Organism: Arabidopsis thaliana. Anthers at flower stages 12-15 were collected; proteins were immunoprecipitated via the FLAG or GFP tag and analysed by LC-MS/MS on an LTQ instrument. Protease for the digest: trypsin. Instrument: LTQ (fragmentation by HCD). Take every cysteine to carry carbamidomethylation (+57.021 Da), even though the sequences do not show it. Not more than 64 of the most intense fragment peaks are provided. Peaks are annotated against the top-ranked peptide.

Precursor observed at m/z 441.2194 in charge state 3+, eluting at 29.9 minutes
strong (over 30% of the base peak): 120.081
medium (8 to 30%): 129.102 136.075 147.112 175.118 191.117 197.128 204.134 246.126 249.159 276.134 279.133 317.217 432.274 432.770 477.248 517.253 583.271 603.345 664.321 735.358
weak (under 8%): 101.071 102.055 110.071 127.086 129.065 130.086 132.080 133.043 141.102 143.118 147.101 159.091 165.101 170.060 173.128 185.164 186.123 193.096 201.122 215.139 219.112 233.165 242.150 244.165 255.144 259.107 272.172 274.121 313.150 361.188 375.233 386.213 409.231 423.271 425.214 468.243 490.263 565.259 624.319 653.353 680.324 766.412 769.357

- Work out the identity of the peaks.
  120.081: immonium F | 129.102: y1-H2O | 477.248: y4 | 204.134: y2 | 583.271: b5-H2O | 147.112: y1 | 317.217: y3 | 130.086: y1-NH3 | 133.043: immonium C(cam) | 468.243: b4-H2O | 680.324: b6-H2O | 624.319: y5 | 215.139: a2 | 361.188: y6 2+ | 186.123: y2-H2O | 102.055: a1

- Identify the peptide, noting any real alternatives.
  EIKDDPFCLGK, 99%